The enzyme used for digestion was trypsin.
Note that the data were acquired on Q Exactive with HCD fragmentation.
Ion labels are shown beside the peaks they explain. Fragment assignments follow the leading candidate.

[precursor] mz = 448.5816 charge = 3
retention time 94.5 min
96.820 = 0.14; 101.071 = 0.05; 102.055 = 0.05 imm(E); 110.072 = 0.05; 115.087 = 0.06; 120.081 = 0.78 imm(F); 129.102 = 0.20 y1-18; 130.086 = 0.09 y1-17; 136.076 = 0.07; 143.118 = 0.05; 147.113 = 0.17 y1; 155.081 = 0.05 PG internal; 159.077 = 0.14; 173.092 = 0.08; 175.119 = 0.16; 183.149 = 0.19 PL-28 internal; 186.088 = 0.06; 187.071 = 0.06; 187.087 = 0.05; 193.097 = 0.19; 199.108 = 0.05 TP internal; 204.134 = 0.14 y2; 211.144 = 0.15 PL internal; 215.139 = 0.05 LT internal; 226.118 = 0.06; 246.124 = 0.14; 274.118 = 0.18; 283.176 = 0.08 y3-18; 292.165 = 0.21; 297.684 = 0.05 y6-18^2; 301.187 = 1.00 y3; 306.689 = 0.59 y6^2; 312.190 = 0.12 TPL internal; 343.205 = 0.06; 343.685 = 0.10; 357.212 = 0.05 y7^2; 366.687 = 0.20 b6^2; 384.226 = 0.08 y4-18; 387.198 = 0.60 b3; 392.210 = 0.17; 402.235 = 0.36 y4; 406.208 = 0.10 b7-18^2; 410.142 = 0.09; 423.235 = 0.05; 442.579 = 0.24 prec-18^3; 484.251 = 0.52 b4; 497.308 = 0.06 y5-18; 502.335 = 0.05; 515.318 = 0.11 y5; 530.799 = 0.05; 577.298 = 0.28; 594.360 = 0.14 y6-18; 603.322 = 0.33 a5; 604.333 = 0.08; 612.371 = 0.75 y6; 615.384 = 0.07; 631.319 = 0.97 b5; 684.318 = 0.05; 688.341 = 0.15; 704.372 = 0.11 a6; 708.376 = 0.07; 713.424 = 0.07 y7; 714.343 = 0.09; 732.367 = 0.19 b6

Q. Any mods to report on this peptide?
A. No reportable modification.

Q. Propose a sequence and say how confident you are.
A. RTEPFTPLTPGK - 99%

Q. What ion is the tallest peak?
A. The peak at m/z 301.187 is the ion y3, which here means the last 3 residues (PGK), charge 1+.

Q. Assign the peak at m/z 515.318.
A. The ion y5 gives the peak at m/z 515.318; it corresponds to the last 5 residues (LTPGK), charge 1+.

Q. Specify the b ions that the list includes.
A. b3, b4, b5 and b6.

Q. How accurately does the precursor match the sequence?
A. Taking 448.5821 as the calculated m/z, the error equals -1.1 ppm.